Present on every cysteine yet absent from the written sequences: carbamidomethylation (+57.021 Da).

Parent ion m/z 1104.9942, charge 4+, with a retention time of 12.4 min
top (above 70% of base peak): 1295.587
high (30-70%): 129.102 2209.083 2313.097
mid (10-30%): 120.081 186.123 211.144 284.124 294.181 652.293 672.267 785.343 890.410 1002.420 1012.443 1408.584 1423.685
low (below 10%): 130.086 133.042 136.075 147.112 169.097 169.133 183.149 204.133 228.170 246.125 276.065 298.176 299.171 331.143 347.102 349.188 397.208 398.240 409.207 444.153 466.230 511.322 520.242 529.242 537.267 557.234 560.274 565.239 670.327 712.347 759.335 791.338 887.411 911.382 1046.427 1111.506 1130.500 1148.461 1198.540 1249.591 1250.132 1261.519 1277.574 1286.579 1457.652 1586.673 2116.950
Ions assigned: 147.112 [y1], 294.181 [y2], 409.207 [y3], 537.267 [y4], 652.293 [y5], 911.382 [y7], 1012.443 [y8], 1111.506 [y9], 1198.540 [y10], 1295.587 [y11], 1423.685 [y12], 712.347 [y12++], 2116.950 [y18], 2313.097 [y20], 1249.591 [y22++], 211.144 [b2], 397.208 [b4], 557.234 [b5], 670.327 [b6], 785.343 [b7], 1046.427 [b9], 1261.519 [b11], 1408.584 [b12], 129.102 [y1-H2O], 130.086 [y1-NH3], 520.242 [y4-NH3], 1277.574 [y11-H2O], 183.149 [a2], 529.242 [a5], 169.097 [int. PA], 186.123 [int. GK], 228.170 [int. VK], 276.065 [int. DC], 284.124 [int. PAD], 298.176 [int. PVT], 331.143 [int. CAV], 347.102 [int. ADC], 349.188 [int. YGK], 444.153 [int. PADC], 560.274 [int. PVTFD], 672.267 [int. PADCID], 120.081 [Imm-F], 133.042 [Imm-C(cam)], 136.075 [Imm-Y]
Putative peptide: LPADCIDCTTNFSCTYGKPVTFDCAVKPSVTCVDQDFK - confident
Modifications: only the fixed ones | Elemental formula: C189H290N48O64S5 | Calculated monoisotopic mass: 4415.9517 Da | Precursor error: -0.9 ppm | Share of listed intensity explained: 77% | Residues the ladder does not order: L1-P2, A3-D4, C8-T9, T10-N11, S13-Y16, G17-K18, P19-V20, T21-V26, C32-V33

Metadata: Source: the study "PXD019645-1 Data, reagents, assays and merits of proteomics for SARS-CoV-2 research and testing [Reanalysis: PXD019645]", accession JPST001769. The data also served to build spectral libraries for DIA and PRM assays of SARS-CoV-2 proteins. Proteolysis was carried out with trypsin. Which instrument? Orbitrap Fusion Lumos.